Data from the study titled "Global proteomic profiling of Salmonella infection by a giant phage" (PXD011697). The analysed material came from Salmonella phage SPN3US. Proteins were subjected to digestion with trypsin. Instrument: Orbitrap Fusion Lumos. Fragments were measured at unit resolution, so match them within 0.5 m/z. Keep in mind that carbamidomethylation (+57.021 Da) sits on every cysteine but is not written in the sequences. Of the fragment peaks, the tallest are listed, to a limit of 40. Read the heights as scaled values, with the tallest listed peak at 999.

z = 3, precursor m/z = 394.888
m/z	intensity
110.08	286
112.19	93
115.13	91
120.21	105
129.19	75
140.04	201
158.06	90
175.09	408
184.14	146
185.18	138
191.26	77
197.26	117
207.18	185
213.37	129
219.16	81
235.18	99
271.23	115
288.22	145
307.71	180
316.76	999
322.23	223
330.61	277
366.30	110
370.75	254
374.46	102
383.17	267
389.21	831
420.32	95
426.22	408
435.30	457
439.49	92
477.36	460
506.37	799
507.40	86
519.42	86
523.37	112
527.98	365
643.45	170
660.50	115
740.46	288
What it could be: {"QTGRPHAFLR": "very strong, 99%"}
Calculated mass: 1181.6418 Da
Backbone bonds with an ion: 8 of 9
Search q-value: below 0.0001
Order not shown by the fragments: G3-R4
Fragment assignments: [(110.08, "imm H"), (120.21, "imm F"), (175.09, "y1"), (288.22, "y2"), (322.23, "y5++"), (370.75, "y6++"), (389.21, "prec-H2O+++"), (426.22, "b4-NH3"), (435.30, "y3"), (439.49, "b8-H2O++"), (477.36, "y8++"), (506.37, "y4"), (507.40, "y4 isotope"), (527.98, "y9++"), (643.45, "y5"), (740.46, "y6")]